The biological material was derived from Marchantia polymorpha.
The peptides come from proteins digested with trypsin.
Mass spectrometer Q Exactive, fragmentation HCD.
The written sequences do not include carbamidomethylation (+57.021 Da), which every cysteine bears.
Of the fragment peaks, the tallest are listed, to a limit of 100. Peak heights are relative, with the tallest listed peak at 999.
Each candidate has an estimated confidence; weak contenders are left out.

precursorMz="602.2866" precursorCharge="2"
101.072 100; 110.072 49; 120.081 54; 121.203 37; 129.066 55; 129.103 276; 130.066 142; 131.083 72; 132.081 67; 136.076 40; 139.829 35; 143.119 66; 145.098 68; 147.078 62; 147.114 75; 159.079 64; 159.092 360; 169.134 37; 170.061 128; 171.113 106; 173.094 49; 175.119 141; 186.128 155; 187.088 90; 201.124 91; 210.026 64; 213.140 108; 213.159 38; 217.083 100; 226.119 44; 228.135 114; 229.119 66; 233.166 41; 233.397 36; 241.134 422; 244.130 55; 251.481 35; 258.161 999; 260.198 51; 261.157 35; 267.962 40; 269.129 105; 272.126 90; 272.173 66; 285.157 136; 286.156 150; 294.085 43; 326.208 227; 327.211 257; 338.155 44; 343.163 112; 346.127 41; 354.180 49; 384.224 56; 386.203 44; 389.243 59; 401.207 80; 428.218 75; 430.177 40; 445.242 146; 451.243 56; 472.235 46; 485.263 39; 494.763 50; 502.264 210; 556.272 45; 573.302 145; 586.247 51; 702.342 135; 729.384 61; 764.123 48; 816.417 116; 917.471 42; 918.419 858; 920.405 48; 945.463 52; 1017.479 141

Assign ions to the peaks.
ion	m/z
int. AG-CO	101.072
int. AG	129.066
y1-H2O	129.103
y1	147.114
imm W	159.092
int. SE	217.083
int. AGP	226.119
y2-NH3	244.130
a2	258.161
y2	261.157
b2	286.156
y7-NH3++	343.163
int. SEE	346.127
y4-NH3	428.218
y4	445.242
y5	502.264
y6-NH3	556.272
y6	573.302
y7	702.342
y9	918.419
y10	1017.479

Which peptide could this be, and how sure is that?
WVSEEAGPSNK
Confidence: firm, 99%

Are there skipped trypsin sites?
Missed cleavages: none.

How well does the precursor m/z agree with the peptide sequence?
A theoretical m/z of 602.2857 puts the error at +1.6 ppm.

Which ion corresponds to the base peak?
m/z 258.161, ion a2, the first 2 residues (WV), charge 1+, minus CO.

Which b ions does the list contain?
b2.